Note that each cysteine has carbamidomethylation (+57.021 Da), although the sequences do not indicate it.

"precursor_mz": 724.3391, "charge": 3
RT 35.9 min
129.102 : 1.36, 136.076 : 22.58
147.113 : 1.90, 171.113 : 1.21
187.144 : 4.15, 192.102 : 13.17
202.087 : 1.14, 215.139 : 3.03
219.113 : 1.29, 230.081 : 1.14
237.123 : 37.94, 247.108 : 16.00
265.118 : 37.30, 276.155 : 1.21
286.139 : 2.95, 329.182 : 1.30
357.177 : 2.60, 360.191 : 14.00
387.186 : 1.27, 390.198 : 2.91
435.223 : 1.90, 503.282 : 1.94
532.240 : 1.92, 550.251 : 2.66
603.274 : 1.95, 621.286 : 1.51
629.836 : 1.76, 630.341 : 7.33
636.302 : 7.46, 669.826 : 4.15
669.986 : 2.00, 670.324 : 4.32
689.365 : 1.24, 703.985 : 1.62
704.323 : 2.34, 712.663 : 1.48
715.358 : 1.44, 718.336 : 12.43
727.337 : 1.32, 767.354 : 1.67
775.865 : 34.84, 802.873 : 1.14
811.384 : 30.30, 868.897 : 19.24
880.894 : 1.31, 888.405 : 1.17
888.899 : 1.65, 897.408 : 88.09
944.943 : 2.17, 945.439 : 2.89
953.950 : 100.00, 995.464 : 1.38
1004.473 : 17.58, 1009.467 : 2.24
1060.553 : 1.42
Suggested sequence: YTLGDAPDYDRSQWLNEK
ID confidence: 99%
Runners-up: none
Molecular formula: C96H139N25O33
Precursor mass error: -0.6 ppm
Matched intensity: 93%
Observed mass: 2169.995 Da
Peak annotations: 953.950 is y16²⁺; 897.408 is y15²⁺; 237.123 is a2; 265.118 is b2; 775.865 is y12²⁺; 811.384 is y13²⁺; 136.076 is imm Y; 868.897 is y14²⁺; 1004.473 is y17²⁺; 247.108 is b2-H2O; 360.191 is b3-H2O; 718.336 is b7; 636.302 is y16³⁺; 670.324 is y17³⁺+i; 669.826 is y10²⁺; 187.144 is TL-CO internal; 215.139 is TL internal; 286.139 is LGD internal; 390.198 is y3; 945.439 is y16-NH3²⁺; 550.251 is b5; 357.177 is LNE internal; 944.943 is y16-H2O²⁺; 669.986 is y17³⁺; 603.274 is b6-H2O; 503.282 is y4; 532.240 is b5-H2O; 147.113 is y1; 435.223 is b4; 767.354 is y12-NH3²⁺; 888.899 is y15-NH3²⁺; 621.286 is b6; 1060.553 is y8; 995.464 is y17-H2O²⁺; 129.102 is y1-H2O; 727.337 is y11²⁺; 387.186 is TLGD internal; 689.365 is y5; 171.113 is LG internal; 276.155 is y2; 888.405 is y15-H2O²⁺; 802.873 is y13-NH3²⁺

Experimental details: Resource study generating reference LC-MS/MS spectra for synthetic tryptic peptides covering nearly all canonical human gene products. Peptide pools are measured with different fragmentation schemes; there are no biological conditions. Which fragmentation method? HCD. Source: synthetic peptides.